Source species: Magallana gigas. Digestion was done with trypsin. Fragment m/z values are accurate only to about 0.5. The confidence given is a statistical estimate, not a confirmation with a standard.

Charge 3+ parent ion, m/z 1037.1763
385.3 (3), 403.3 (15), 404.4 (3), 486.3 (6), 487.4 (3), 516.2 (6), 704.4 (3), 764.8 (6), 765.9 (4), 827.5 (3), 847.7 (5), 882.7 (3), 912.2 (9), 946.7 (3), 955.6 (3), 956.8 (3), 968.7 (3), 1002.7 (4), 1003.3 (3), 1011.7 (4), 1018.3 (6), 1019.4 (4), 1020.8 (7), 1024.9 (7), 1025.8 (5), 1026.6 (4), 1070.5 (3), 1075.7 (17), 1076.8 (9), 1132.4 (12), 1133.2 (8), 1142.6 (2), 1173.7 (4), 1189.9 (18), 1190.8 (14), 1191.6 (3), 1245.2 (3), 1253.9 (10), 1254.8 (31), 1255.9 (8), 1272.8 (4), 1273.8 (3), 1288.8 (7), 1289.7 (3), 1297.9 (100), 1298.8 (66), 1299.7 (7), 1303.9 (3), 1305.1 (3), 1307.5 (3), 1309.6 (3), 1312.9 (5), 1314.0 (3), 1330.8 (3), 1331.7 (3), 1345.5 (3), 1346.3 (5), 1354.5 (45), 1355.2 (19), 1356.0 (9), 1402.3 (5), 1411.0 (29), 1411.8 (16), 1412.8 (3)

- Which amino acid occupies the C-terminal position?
  That is arginine (R).

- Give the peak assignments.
  y(4): 486.3
y(15)^2: 912.2
y(16)^2: 968.7
y(17)^2: 1018.3
y(19)^2: 1132.4
y(20)^2: 1189.9
y(22)^2: 1297.9
y(23)^2: 1354.5
y(24)^2: 1411.0
b(3): 403.3
b(20)^2: 1173.7
b(22)^2: 1312.9
y(18)^2 or b(9): 1075.7
b(3) isotope: 404.4

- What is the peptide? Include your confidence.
  1. C[Carbamidomethyl]ELLSEDIDVIEEETSIKELYDTPIR 99%

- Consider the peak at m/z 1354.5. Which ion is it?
  At m/z 1354.5: y(23)^2, corresponding to the last 23 residues (LSEDIDVIEEETSIKELYDTPIR), charge 2+.

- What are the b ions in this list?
  b3, b20 and b22.